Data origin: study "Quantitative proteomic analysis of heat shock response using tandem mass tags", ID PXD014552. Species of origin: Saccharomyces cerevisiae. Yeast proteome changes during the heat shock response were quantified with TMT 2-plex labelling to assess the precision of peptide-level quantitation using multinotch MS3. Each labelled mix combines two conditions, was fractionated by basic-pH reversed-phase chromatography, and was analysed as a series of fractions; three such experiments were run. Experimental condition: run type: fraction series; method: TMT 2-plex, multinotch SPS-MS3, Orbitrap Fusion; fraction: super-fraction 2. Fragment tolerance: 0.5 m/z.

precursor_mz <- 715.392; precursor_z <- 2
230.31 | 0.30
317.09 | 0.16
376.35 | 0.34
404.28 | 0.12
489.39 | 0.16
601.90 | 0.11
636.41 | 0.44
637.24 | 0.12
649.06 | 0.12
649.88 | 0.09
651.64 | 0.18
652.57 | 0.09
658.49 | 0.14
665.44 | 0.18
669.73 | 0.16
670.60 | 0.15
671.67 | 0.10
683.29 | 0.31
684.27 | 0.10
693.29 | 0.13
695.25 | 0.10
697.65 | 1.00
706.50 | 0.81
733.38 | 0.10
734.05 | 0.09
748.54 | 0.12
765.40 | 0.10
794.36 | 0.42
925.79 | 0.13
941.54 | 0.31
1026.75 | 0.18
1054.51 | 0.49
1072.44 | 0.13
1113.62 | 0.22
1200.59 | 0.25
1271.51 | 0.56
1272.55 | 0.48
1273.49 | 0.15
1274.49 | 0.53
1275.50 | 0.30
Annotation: 376.35: y1 +K[TMT6plex], 489.39: y2 +L, 636.41: y3 +F, 765.40: y4 +E, 1113.62: y7 +STC[Carbamidomethyl], 317.09: b1 +[TMT6plex]-S, 404.28: b2 +S, 665.44: b4 +TC[Carbamidomethyl], 794.36: b5 +E, 941.54: b6 +F, 1054.51: b7 +L, 748.54: y4-17, 706.50: precursor-18^2+, 637.24: y3 13C
Hits:
  [TMT6plex]-SSTC[Carbamidomethyl]EFLK[TMT6plex], probability 99%
Mods: a TMT 6/10/11-plex tag on the N-terminus, carbamidomethylation on C4 and a TMT 6/10/11-plex tag on K8
Molecular formula: C57[13C]8H106N12[15N]2O19S
Monoisotopic mass: 1428.7688 Da
Cleavages seen: 6 of 7
From protein: Adenylate kinase isoenzyme 6 homolog FAP7 (FAP7, Q12055)
Position in protein: 21-28
Residues the ladder does not order: T3-C4